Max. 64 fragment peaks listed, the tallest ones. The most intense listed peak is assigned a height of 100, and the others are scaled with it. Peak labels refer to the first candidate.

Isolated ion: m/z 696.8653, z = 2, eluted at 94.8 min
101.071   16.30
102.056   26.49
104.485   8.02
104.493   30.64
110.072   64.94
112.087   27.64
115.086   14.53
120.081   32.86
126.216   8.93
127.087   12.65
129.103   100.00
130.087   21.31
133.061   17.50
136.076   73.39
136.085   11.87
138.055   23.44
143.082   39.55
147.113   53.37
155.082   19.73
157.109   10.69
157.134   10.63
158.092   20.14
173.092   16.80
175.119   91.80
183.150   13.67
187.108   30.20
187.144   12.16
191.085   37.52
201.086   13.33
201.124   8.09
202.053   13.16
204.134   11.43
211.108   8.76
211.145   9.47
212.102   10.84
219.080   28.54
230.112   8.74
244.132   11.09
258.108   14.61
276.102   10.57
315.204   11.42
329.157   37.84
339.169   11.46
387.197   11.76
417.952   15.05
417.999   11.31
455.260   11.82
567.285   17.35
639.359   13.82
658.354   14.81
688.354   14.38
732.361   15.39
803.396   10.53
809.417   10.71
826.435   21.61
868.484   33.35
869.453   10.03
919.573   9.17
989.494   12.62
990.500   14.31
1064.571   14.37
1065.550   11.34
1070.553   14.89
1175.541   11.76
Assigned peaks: 175.119: y1 +R; 567.285: y4 +YTQ; 809.417: y6 +LE; 1064.571: y9 +AAL; 329.157: b3 +RGD; 826.435: b8; 989.494: b9 +Y; 157.109: y1-H2O; 158.092: y1-NH3; 387.197: y3-NH3; 688.354: parent-NH3++; 258.108: int DAA; 101.071: imm. Q; 102.056: imm. E; 112.087: imm. R-NH3; 136.076: imm. Y; 990.500: b9 isotope
Proposed peptides: {"RGDAALLEYTQR": "fairly confident, 90%"}
Modified residues: none
Chemical formula: C59H97N19O20
Monoisotopic mass: 1391.7157 Da
Precursor mass error: +0.2 ppm
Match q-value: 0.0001
From protein: Histidinol dehydrogenase (hisD, Q7WDY4)
Residues: 52-63
Precursor neutral mass: 1391.716 Da

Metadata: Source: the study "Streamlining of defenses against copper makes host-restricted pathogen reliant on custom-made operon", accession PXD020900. Species sampled: Bordetella bronchiseptica. Recorded for this sample: material: cells; medium: Stainer-Scholte medium. The proteins had been digested by trypsin. The spectra were recorded on Q Exactive.